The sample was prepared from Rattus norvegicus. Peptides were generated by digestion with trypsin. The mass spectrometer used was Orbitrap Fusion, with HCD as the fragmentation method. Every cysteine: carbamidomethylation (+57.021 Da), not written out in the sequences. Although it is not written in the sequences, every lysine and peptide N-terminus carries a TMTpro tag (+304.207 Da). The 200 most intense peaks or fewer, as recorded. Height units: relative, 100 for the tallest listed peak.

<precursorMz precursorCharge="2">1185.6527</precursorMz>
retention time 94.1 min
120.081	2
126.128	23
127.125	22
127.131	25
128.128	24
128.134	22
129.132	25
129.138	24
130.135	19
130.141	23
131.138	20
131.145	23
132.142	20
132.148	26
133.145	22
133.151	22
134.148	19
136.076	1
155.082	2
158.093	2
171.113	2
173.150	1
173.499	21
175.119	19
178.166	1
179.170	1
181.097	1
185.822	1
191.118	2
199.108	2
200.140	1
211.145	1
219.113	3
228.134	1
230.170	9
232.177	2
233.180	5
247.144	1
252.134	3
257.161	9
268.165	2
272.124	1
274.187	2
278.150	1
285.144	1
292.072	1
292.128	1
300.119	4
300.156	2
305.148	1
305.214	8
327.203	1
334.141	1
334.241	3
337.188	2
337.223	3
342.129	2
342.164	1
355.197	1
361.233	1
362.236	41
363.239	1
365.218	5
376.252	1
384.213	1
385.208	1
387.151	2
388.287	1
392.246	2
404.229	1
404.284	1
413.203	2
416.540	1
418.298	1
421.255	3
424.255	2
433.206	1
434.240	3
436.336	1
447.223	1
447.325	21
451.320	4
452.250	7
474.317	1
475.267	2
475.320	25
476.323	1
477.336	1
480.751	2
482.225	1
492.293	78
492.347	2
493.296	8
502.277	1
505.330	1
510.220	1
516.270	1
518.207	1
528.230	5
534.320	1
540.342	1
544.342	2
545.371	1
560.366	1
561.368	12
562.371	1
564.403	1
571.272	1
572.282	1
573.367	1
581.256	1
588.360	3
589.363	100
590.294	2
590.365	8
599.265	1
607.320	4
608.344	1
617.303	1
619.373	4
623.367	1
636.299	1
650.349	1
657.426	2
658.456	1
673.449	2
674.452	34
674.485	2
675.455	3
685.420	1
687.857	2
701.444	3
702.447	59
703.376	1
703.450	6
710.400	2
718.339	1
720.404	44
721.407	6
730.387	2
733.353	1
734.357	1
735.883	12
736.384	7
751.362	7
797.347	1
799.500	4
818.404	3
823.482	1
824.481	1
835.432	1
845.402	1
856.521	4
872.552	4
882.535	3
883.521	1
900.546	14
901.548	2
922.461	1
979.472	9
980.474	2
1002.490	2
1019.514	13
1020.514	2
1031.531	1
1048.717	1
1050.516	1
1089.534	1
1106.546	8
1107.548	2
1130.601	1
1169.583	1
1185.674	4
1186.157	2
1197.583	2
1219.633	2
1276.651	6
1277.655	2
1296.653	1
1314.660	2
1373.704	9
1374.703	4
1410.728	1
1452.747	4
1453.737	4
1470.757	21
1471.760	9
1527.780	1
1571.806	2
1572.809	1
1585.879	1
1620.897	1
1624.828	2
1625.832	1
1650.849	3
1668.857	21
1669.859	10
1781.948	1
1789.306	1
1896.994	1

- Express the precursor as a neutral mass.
  Applying (m/z − 1.00728) × 2 yields 2369.291 Da.

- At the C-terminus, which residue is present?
  Arginine (R).

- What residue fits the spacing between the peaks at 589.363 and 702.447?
  Gap: 113.084 | Match: leucine or isoleucine (L/I) | Residue mass: 113.084

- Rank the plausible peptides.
  GINLPTPPGLSPSDLDAFVR
Match confidence: 99%
Close rivals: -

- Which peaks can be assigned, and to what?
  m/z 589.363: b3
m/z 492.293: y4
m/z 702.447: b4
m/z 720.404: y6
m/z 362.236: b1
m/z 674.452: a4
m/z 132.148: reporter
m/z 475.320: b2
m/z 127.131: reporter
m/z 129.132: reporter
m/z 129.138: reporter
m/z 128.128: reporter
m/z 131.145: reporter
m/z 126.128: reporter
m/z 130.141: reporter
m/z 127.125: reporter
m/z 133.151: reporter
m/z 128.134: reporter
m/z 133.145: reporter
m/z 447.325: a2
m/z 1470.757: y14
m/z 1668.857: y16
m/z 131.138: reporter
m/z 132.142: reporter
m/z 134.148: reporter
m/z 175.119: y1
m/z 130.135: reporter
m/z 900.546: b6
m/z 1019.514: y9
m/z 735.883: y14²⁺
m/z 561.368: a3
m/z 1669.859: y16 M+1
m/z 1373.704: y13
m/z 257.161: y2-NH3
m/z 1471.760: y14 M+1
m/z 1106.546: y10
m/z 305.214: intact tag
m/z 590.365: b3 M+1
m/z 493.296: y4 M+1
m/z 736.384: y14²⁺ M+1
m/z 452.250: internal-PPGLS
m/z 1276.651: y12
m/z 703.450: b4 M+1
m/z 721.407: y6 M+1
m/z 528.230: internal-PSDLD
m/z 365.218: internal-PPGL
m/z 1452.747: y14-H2O
m/z 799.500: b5
m/z 872.552: a6
m/z 300.119: internal-PSD
m/z 1374.703: y13 M+1
m/z 607.320: y5
m/z 334.241: a1
m/z 882.535: b6-H2O
m/z 675.455: a4 M+1
m/z 421.255: y3
m/z 1650.849: y16-H2O
m/z 252.134: internal-PPG
m/z 818.404: y7-NH3
m/z 219.113: internal-AF
m/z 268.165: internal-PGL
m/z 191.118: internal-AF-CO
m/z 1219.633: y11
m/z 171.113: internal-GL
m/z 590.294: y5-NH3
m/z 1020.514: y9 M+1
m/z 387.151: internal-SPSD
m/z 1277.655: y12 M+1
m/z 274.187: y2
m/z 120.081: immonium F
m/z 1571.806: y15
m/z 901.548: b6 M+1
m/z 1002.490: y9-NH3
m/z 300.156: internal-LDA
m/z 475.267: y4-NH3
m/z 158.093: y1-NH3
m/z 155.082: internal-PG
m/z 1107.548: y10 M+1
m/z 199.108: internal-PT
m/z 413.203: internal-PSDL
m/z 835.432: y7
m/z 562.371: a3 M+1
m/z 181.097: internal-PT-H2O
m/z 355.197: internal-PGLS
m/z 1781.948: y17
m/z 404.229: y3-NH3
m/z 476.323: b2 M+1
m/z 247.144: internal-FV
m/z 883.521: b6-NH3
m/z 211.145: internal-LP
m/z 599.265: internal-PSDLDA
m/z 228.134: internal-IN
m/z 922.461: y8
m/z 363.239: b1 M+1
m/z 447.223: internal-LDAF
m/z 385.208: internal-LSPS
m/z 1572.809: y15 M+1
m/z 200.140: internal-IN-CO
m/z 433.206: internal-DAFV
m/z 272.124: internal-SPS
m/z 685.420: b4-NH3
m/z 703.376: y6-NH3
m/z 334.141: internal-DAF